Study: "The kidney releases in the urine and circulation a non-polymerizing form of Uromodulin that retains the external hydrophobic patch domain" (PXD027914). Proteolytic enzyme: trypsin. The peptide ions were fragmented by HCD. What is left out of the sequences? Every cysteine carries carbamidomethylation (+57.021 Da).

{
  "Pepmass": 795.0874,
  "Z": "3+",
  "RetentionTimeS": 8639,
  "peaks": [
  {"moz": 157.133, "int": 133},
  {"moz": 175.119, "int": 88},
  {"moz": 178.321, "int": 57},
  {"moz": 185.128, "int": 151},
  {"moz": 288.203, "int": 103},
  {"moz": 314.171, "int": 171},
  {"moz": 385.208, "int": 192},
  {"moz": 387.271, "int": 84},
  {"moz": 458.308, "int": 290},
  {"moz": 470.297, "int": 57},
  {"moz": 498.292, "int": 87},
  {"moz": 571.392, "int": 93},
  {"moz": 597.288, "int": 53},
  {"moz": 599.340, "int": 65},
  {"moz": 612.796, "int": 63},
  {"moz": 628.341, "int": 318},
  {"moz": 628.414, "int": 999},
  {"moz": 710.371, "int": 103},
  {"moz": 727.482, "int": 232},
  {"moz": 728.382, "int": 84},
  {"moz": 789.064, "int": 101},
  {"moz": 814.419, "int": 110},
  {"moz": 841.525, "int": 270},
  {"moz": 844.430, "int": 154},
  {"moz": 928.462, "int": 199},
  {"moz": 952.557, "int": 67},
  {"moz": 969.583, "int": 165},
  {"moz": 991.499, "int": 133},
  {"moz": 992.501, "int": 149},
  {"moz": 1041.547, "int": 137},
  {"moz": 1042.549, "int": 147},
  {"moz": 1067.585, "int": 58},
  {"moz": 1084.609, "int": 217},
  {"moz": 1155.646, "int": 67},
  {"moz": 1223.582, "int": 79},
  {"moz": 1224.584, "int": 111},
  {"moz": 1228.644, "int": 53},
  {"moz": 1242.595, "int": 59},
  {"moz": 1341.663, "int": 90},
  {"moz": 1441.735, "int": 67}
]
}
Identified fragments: 175.119: y1 +R, 288.203: y2 +L, 387.271: y3 +V, 458.308: y4 +A, 571.392: y5 +I, 628.414: y6 +G, 727.482: y7 +V, 841.525: y8 +N, 969.583: y9 +Q, 1084.609: y10 +D, 1155.646: y11 +A, 1441.735: y14 +GDN, 185.128: b2 +AL, 314.171: b3 +E, 385.208: b4 +A, 498.292: b5 +L, 599.340: b6 +T, 728.382: b7 +E, 952.557: y9-NH3, 1067.585: y10-NH3, 710.371: b7-H2O, 157.133: a2, 470.297: a5
What it could be:
1. ALEALTELTGDNADQNVGIAVLR | high
Monoisotopic mass: 2382.2391 Da; Bonds covered: 18 of 22; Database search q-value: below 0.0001